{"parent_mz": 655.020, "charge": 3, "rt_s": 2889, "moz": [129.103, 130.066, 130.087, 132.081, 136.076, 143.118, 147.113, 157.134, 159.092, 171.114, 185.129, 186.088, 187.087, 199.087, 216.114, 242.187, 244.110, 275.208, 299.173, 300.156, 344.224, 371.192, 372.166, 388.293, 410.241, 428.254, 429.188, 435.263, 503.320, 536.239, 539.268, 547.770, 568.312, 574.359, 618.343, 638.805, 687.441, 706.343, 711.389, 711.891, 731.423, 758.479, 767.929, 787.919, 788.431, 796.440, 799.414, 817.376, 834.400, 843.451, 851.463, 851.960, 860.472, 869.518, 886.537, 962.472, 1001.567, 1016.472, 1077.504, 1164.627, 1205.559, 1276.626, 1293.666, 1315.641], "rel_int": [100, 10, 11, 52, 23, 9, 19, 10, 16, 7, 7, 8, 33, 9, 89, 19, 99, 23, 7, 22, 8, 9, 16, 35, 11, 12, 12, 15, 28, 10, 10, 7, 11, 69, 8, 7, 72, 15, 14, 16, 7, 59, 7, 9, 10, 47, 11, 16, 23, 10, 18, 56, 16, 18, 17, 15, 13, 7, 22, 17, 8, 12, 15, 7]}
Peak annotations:
147.113: y1
275.208: y2
388.293: y3
503.320: y4
574.359: y5
687.441: y6
344.224: y6^2
758.479: y7
886.537: y8
1001.567: y9
1164.627: y10
1293.666: y11
711.389: y12^2
767.929: y13^2
796.440: y14^2
860.472: y15^2
244.110: b2
372.166: b3
429.188: b4
799.414: b7
962.472: b8
1077.504: b9
1205.559: b10
638.805: b11^2
129.103: y1-H2O
130.087: y1-NH3
869.518: y8-NH3
435.263: y8-NH3^2
787.919: y14-NH3^2
851.463: y15-H2O^2
851.960: y15-NH3^2
216.114: a2
143.118: internal GL-CO
157.134: internal AL-CO
171.114: internal GL
185.129: internal AL
186.088: internal QG
242.187: internal LK
299.173: internal QGL
300.156: internal LAD
371.192: internal ALAD
428.254: internal GLKE
536.239: internal KEYD
136.076: immonium Y
159.092: immonium W
711.891: y12^2 isotope
Proposed peptide: GWQGLKEYDQALADLKK
Estimated confidence: 0.90
Mods: none; Chemical formula: C89H139N23O27; Calculated monoisotopic mass: 1962.0211 Da; Explained intensity: 82%; Bonds covered: 15 of 16; Taxon: Homo sapiens; Stretches of unproven order: G1-W2

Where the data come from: Organism(s): Homo sapiens. These are HCD spectra.